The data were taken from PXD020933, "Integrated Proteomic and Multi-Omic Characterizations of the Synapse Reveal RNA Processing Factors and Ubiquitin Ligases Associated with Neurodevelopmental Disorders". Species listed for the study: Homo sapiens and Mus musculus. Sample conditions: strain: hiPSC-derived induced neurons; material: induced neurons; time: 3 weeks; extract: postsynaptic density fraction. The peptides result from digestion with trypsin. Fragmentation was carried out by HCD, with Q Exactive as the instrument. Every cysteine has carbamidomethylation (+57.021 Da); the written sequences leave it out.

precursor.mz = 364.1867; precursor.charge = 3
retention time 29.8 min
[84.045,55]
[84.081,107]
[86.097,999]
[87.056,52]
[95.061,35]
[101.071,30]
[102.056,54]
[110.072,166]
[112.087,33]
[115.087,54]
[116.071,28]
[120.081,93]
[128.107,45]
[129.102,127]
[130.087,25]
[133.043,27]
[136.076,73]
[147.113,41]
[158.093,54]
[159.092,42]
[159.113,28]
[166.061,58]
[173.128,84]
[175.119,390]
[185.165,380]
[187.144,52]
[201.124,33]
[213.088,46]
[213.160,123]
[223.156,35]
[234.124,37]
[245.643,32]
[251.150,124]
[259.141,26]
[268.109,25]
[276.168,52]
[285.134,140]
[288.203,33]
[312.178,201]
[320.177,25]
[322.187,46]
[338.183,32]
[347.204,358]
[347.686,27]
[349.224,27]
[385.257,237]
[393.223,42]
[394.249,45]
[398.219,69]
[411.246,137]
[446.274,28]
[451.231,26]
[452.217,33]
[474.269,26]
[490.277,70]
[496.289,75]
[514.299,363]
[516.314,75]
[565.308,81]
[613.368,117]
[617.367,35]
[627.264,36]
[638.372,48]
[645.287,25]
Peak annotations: 175.12 [y1 +R], 276.17 [y2 +T], 347.20 [y3 +A], 446.27 [y4 +V], 285.13 [b2 +FH], 398.22 [b3 +L], 645.29 [b5 +CS], 158.09 [y1-NH3], 259.14 [y2-NH3], 627.26 [b5-H2O], 86.10 [immonium L/I], 110.07 [immonium H], 112.09 [immonium R-NH3], 120.08 [immonium F], 133.04 [immonium C(cam)]
Likeliest peptide: FHLCSVATR - 99%
Precursor error: -0.6 ppm; Intensity explained: 41%; Bond coverage: 6 of 8; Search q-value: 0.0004; Measured neutral mass: 1089.538 Da; Residues the ladder does not order: F1-H2, C4-S5